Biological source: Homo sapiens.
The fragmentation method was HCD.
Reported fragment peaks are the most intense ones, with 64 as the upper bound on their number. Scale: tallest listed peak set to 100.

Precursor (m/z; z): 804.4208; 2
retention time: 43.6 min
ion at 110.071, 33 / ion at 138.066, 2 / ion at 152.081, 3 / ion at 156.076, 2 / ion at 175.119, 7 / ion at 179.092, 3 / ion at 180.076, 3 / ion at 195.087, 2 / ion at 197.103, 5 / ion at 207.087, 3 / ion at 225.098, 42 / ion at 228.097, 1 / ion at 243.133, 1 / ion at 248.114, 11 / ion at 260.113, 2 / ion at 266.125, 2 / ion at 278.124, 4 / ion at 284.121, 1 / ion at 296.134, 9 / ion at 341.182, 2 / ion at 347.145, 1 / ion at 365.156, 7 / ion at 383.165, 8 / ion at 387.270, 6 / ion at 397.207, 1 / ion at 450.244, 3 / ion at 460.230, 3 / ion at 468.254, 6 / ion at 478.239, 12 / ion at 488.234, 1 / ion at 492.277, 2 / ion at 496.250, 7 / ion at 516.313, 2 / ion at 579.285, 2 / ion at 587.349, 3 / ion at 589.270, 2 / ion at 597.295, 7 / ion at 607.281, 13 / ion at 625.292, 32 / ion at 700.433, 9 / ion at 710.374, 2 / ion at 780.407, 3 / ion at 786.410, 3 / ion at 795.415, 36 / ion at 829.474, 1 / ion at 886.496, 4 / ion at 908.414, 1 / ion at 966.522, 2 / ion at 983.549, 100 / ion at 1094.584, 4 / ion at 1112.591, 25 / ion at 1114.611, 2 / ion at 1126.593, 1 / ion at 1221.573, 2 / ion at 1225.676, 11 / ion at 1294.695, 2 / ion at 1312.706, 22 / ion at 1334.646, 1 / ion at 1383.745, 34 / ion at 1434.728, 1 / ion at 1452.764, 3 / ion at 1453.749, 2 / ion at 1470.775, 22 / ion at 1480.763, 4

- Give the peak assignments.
  y9+ at 983.549 | b2+ at 225.098 | p-H2O++ at 795.415 | y13+ at 1383.745 | imm H at 110.071 | b6+ at 625.292 | y10+ at 1112.591 | y12+ at 1312.706 | y14+ at 1470.775 | b6-H2O+ at 607.281 | b5-H2O+ at 478.239 | y11+ at 1225.676 | y6+ at 700.433 | b3+ at 296.134 | b4+ at 383.165 | b5+ at 496.250 | b4-H2O+ at 365.156 | a6+ at 597.295 | y1+ at 175.119 | a5+ at 468.254 | y3+ at 387.270 | a2+ at 197.103 | y8+ at 886.496 | y10-H2O+ at 1094.584 | b3-H2O+ at 278.124 | b2-H2O+ at 207.087 | y14-H2O+ at 1452.764 | y5+ at 587.349 | y9-NH3+ at 966.522 | b12+ at 1221.573 | y14-NH3+ at 1453.749 | y9++ at 492.277 | y12-H2O+ at 1294.695 | y4+ at 516.313 | b9+ at 908.414 | EPG internal at 284.121 | b13+ at 1334.646 | y7+ at 829.474 | LEPG internal at 397.207 | LE internal at 243.133

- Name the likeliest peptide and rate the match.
  HSASLEPGELAELVR, 99%

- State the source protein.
  N-acetylneuraminate-9-phosphate synthase (NANS, Q9NR45), residues 250 to 264.

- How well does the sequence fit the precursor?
  The expected m/z is 804.4230, making the error -2.8 ppm.